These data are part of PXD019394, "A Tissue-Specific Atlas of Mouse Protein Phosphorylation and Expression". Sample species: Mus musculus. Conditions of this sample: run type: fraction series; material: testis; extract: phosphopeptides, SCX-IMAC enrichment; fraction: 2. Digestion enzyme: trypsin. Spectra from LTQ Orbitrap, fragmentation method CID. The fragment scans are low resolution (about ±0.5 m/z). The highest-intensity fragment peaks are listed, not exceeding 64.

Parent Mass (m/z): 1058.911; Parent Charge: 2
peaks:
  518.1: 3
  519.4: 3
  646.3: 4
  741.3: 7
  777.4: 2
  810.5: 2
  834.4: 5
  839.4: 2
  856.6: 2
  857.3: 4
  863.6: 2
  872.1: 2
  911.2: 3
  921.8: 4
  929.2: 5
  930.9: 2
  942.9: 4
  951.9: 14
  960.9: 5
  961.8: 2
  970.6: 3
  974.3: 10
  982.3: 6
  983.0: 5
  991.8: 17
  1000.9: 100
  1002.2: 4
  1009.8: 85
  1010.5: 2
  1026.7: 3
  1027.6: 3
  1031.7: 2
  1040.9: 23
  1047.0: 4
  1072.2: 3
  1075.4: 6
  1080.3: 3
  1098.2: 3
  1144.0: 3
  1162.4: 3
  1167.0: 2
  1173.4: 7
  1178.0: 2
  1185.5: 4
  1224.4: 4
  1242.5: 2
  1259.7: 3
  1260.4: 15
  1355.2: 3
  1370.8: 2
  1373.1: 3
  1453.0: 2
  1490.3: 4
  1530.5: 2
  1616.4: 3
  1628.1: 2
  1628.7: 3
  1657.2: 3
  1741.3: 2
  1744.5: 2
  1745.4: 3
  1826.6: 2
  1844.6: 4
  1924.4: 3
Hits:
1. SATLS[Phospho]STESTAS[Phospho]GMQDEVR (long shot)
2. SATLSS[Phospho]TESTAS[Phospho]GMQDEVR (long shot)
3. SATLS[Phospho]STEST[Phospho]ASGMQDEVR (long shot)
4. SATLSS[Phospho]TEST[Phospho]ASGMQDEVR (long shot)
Source protein: A-kinase anchor protein 12 (Akap12, Q9WTQ5)
Protein's organism: Mus musculus
Measured neutral mass: 2115.807 Da
Matched peaks (first sequence): y4 = 518.1, y5 = 646.3, y6 = 777.4, y7 = 834.4, b8-H2O = 839.4, b8 = 857.3, y17-H3PO4²⁺ = 930.9, y9-H3PO4 = 974.3, precursor-H3PO4²⁺ = 1009.8, y10-H3PO4 = 1075.4, y11-H3PO4 = 1162.4, y10 = 1173.4, b12-H3PO4 = 1185.5, y11 = 1260.4, b16-H3PO4 = 1616.4, b17-NH3 = 1826.6, b18-H3PO4 = 1844.6